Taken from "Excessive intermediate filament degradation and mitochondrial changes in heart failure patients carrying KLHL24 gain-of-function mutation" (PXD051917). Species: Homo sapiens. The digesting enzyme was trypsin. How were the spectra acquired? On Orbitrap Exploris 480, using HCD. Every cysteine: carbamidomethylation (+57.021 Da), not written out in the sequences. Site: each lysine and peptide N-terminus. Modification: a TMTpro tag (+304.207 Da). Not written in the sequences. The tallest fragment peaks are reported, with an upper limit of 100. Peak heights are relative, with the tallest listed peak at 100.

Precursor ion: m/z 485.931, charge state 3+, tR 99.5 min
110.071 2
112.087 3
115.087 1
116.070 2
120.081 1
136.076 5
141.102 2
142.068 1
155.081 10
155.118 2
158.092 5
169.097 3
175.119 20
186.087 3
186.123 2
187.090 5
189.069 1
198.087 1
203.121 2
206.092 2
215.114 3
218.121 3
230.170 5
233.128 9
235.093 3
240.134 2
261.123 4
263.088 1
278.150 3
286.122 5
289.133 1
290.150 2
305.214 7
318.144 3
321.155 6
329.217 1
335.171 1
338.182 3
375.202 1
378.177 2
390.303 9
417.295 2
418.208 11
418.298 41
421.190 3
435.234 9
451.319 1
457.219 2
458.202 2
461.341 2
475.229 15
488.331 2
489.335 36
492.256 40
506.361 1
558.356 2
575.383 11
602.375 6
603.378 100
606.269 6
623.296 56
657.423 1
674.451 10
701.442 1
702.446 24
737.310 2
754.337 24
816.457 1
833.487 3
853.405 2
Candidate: LANVMMGPYR
Match probability: 0.99
Modifications: only the fixed ones | Intensity explained: 87% | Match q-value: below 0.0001 | From protein: Vinculin (VCL, P18206) | Position in protein: 529-538 | Stretches of unproven order: none
Peak annotations: 603.378 [b3], 623.296 [y5], 418.298 [b1], 492.256 [y4], 489.335 [b2], 754.337 [y6], 702.446 [b4], 175.119 [y1], 475.229 [y4-NH3], 575.383 [a3], 418.208 [y3-NH3], 155.081 [int(GP)], 674.451 [a4], 435.234 [y3], 390.303 [a1], 233.128 [int(PY-CO)], 305.214 [cleaved tag], 606.269 [y5-NH3], 321.155 [y2-NH3], 136.076 [Y immonium], 158.092 [y1-NH3], 286.122 [int(MGP)], 261.123 [int(PY)], 318.144 [int(GPY)], 218.121 [y3²⁺], 186.087 [int(AN)], 338.182 [y2], 833.487 [b5], 112.087 [R-NH3 immonium], 235.093 [int(MM-CO)], 853.405 [y7], 461.341 [a2], 737.310 [y6-NH3], 189.069 [int(MG)], 263.088 [int(MM)], 816.457 [b5-NH3]